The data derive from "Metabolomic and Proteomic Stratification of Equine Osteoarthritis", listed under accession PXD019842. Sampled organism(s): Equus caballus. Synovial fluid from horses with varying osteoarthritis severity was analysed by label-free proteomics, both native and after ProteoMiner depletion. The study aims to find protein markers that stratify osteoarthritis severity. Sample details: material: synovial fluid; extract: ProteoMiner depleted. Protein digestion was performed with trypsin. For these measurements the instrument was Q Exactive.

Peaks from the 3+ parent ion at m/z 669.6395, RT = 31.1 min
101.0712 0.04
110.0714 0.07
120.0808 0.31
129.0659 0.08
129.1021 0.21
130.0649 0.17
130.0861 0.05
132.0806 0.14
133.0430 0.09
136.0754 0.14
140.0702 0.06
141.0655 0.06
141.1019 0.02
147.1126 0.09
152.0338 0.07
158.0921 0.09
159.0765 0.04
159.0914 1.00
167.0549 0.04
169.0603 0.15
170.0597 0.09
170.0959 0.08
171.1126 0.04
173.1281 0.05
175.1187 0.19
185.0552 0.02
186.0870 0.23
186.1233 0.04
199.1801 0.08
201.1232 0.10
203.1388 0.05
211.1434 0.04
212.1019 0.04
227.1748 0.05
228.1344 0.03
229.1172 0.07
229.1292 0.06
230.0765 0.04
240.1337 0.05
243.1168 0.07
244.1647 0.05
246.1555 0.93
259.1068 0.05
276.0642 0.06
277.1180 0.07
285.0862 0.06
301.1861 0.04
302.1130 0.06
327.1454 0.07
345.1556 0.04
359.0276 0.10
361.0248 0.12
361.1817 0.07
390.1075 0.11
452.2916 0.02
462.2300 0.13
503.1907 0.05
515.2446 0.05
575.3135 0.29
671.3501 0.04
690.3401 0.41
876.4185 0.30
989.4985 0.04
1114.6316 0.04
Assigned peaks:
175.1187	y1
246.1555	y2
361.1817	y3
462.2300	y4
575.3135	y5
690.3401	y6
876.4185	y7
989.4985	y8
186.0870	b2
229.1292	y2-NH3
169.0603	b2-NH3
158.0921	a2
141.0655	internal GT-H2O
159.0765	internal GT
173.1281	internal TV-CO
201.1232	internal TV
228.1344	internal NL
229.1172	internal DL
230.0765	internal DN
276.0642	internal C[Carbamidomethyl]D
302.1130	internal WD
327.1454	internal WGT-H2O
345.1556	internal WGT
390.1075	internal C[Carbamidomethyl]DN
503.1907	internal C[Carbamidomethyl]DNL
101.0712	Q immonium
133.0430	C(cam) immonium
159.0914	W immonium
Possible peptides:
1. GQWGTVC[Carbamidomethyl]DNLWDLTDAR (confident, 99%)
Modified residues: carbamidomethylation on C7 | Precursor mass error: +0.7 ppm | Explained intensity: 63% | Bond coverage: 9 of 16 | Order not fixed by the main ion series: G1-Q2, W3-N9